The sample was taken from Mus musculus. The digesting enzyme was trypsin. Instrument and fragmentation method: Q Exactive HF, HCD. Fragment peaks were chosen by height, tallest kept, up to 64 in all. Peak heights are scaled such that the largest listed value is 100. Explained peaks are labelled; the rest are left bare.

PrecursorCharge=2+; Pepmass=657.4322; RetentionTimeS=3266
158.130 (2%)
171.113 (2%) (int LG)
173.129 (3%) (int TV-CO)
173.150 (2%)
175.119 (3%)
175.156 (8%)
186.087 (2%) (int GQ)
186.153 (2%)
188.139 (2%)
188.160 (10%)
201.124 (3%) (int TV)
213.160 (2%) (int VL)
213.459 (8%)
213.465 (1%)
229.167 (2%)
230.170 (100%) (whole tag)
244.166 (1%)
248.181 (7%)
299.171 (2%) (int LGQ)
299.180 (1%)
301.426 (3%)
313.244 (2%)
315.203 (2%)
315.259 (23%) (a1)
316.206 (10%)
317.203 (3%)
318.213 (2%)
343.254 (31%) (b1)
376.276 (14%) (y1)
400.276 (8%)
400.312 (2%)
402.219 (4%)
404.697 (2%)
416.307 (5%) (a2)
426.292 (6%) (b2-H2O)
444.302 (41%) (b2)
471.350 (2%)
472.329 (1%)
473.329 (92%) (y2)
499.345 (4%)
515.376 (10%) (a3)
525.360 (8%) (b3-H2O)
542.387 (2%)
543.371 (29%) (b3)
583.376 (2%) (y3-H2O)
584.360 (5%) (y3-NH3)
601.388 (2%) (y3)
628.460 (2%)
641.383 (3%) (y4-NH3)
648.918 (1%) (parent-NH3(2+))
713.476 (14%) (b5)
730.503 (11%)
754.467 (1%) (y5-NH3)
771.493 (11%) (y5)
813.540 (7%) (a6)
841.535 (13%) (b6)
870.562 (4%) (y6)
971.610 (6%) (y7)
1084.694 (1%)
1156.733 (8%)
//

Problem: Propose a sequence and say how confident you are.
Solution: [TMT6plex]-LTVLGQPK[TMT6plex]
Confidence: 0.99

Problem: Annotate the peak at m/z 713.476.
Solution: The signal at m/z 713.476 is annotated b5: the first 5 residues (LTVLG), charge 1+.

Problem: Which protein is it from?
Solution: Anti-human Langerin 2G3 lambda chain (G0YP42), residues 125 to 132; the same sequence is also encoded elsewhere (other genes: 2).

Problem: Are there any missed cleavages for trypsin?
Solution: Count: 0.

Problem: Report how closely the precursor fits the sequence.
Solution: Theoretical m/z 657.4315; mass error +1.1 ppm.